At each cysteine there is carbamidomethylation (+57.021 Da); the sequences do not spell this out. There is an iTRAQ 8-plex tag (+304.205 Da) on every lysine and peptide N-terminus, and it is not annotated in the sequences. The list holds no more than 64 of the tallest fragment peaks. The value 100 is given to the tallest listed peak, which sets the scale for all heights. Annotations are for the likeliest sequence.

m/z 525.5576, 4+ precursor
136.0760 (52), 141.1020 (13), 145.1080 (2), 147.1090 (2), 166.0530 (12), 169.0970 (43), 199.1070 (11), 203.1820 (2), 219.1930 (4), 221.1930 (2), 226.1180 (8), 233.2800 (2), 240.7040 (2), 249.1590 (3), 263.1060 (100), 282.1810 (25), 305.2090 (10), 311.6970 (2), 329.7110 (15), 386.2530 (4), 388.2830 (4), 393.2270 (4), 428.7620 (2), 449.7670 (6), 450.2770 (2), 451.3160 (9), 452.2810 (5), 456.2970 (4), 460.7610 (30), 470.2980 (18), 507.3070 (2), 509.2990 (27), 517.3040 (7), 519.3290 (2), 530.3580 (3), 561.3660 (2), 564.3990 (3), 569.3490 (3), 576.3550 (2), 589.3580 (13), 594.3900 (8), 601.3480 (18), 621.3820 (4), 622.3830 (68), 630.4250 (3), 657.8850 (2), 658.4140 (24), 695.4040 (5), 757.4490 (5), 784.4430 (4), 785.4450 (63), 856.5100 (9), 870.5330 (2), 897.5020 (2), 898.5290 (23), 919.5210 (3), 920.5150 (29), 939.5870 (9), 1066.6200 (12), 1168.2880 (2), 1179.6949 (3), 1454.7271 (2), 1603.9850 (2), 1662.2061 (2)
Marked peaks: 136.08 is imm Y; 141.10 is int(PA-CO); 166.05 is y1; 169.10 is int(PA); 199.11 is y2-CH4SO; 226.12 is int(PQ); 263.11 is y2; 282.18 is int(LPA); 305.21 is tag ion; 428.76 is y5-CH4SO^2; 452.28 is b1; 460.76 is y5^2; 509.30 is b2; 517.30 is y6^2; 530.36 is int(KP); 561.37 is int(QK); 569.35 is y8-CH4SO^2; 594.39 is a3; 601.35 is y8^2; 622.38 is b3; 657.89 is y9^2; 658.41 is int(PQK); 695.40 is y3; 757.45 is a4; 785.45 is b4; 870.53 is a5; 898.53 is b5; 920.52 is y5; 939.59 is int(PALPQK); 1066.62 is b7; 1179.69 is b8
Leading candidate: FGIYLPALPQKPM[Oxidation] (99%)
Mass error: -4.6 ppm
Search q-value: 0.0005
Protein match: Nucleolar protein 10 (PTTT1_LOCUS1571, A0A8J9X0P8)
Position in protein: 34-46
Order not shown by the fragments: P6-A7, P9-Q10

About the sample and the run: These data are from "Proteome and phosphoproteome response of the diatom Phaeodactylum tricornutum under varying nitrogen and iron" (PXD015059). This one is from Phaeodactylum tricornutum. Conditions of this sample: material: cells. Proteolytic enzyme: trypsin. Source instrument: LTQ Orbitrap Velos.